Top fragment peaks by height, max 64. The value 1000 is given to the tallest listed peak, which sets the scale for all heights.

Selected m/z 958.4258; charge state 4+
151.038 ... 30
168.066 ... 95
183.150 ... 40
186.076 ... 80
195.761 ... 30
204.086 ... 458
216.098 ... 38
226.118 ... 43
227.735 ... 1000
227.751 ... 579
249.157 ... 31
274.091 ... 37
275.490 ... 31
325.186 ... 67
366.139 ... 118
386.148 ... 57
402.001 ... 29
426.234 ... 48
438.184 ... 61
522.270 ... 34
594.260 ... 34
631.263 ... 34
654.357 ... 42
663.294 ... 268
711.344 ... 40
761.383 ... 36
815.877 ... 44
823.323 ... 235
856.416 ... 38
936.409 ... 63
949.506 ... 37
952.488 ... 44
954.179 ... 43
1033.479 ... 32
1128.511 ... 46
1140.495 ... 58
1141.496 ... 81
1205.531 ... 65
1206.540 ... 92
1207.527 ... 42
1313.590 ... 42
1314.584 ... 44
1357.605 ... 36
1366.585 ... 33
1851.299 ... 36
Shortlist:
- VGSQGSDLDSSATPINTVDVNNESSSEGFIC(+57.02)PQC(+57.02)MK [60%]
Fragment matches: 226.118 is b3-H2O, 325.186 is int(PIN), 386.148 is int(C(+57.02)PQ), 426.234 is int(TPIN), 438.184 is y3, 631.263 is b7, 663.294 is y5, 823.323 is y6, 936.409 is y7, 954.179 is precursor-NH3^4, 1140.495 is y9, 1141.496 is y9+i, 1205.531 is b13, 1206.540 is b13+i, 1313.590 is y23^2

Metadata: Proteins were cut into peptides with trypsin. Fragmentation: HCD.